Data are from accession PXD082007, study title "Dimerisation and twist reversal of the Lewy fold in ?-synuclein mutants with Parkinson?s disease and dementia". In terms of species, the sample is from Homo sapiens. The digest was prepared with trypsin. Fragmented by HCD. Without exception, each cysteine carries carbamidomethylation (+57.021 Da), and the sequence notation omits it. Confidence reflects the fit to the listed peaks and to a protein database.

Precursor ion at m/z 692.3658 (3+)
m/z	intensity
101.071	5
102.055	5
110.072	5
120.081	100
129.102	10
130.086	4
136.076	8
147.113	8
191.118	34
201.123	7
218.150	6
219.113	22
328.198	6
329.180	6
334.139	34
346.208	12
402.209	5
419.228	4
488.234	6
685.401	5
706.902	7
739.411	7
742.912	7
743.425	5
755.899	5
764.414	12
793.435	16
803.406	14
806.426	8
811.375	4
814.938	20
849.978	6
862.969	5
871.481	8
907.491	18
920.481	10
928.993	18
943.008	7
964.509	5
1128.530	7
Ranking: {"FADLTDAAARNAELLR(+0.98)QAK": "moderate, 80%", "FADLTDAAARN(+0.98)AELLRQAK": "very weak, 5%"}
Protein match: Glial fibrillary acidic protein (GFAP, P14136)
Residues: 261-279
Organism: Homo sapiens
Observed mass: 2074.076 Da
Interpreted peaks for the leading candidate: 101.071 (immonium Q); 102.055 (immonium E); 120.081 (immonium F); 129.102 (y1-18); 130.086 (y1-17); 147.113 (y1); 191.118 (a2); 201.123 (y2-17); 218.150 (y2); 219.113 (b2); 328.198 (y3-18); 329.180 (y3-17); 334.139 (b3); 346.208 (y3); 706.902 (y13^2); 755.899 (y14-17^2); 764.414 (y14^2); 806.426 (y15-17^2); 814.938 (y15^2); 862.969 (y16-17^2); 871.481 (y16^2); 928.993 (y17^2); 964.509 (y18^2)